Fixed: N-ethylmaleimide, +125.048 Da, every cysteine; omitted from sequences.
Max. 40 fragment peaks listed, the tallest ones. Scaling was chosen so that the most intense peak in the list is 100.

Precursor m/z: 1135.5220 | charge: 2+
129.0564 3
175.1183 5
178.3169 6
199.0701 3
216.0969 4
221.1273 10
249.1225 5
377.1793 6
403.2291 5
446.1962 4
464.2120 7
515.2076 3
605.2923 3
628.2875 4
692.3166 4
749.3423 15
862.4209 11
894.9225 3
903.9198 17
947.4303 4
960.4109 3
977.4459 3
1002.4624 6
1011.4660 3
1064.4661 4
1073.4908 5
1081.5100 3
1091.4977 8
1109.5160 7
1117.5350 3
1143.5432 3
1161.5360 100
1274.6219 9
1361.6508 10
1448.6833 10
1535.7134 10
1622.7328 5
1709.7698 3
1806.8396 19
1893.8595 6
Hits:
  TFQSPSSSSSLPSDLGSSDLDR | 0.99
Modified residues: none
Molecular formula: C93H148N26O40
Calculated mass: 2269.0346 Da
Mass error: -2.3 ppm
Intensity explained: 92%
Backbone bonds with an ion: 18 of 21
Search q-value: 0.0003
Interpreted peaks: 175.1183: y1 | 216.0969: internal QS | 221.1273: a2 | 249.1225: b2 | 377.1793: b3 | 403.2291: y3 | 446.1962: b4-H2O | 464.2120: b4 | 605.2923: y5 | 692.3166: y6 | 749.3423: y7 | 862.4209: y8 | 894.9225: y18-H2O++ | 903.9198: y18++ | 947.4303: y19++ | 960.4109: y9-NH3 | 977.4459: y9 | 1002.4624: y20-H2O++ | 1011.4660: y20++ | 1064.4661: y10 | 1081.5100: a11 | 1091.4977: b11-H2O | 1109.5160: b11 | 1143.5432: y11-H2O | 1161.5360: y11 | 1274.6219: y12 | 1361.6508: y13 | 1448.6833: y14 | 1535.7134: y15 | 1622.7328: y16 | 1709.7698: y17 | 1806.8396: y18 | 1893.8595: y19

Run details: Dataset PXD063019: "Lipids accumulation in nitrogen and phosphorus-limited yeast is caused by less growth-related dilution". The study covers Yarrowia lipolytica and Rhodotorula toruloides. Conditions of this sample: strain: IFO0880; material: cells; method: label-free data-dependent acquisition, Orbitrap Fusion Lumos. Peptides were generated by digestion with trypsin. Ions fragmented via HCD.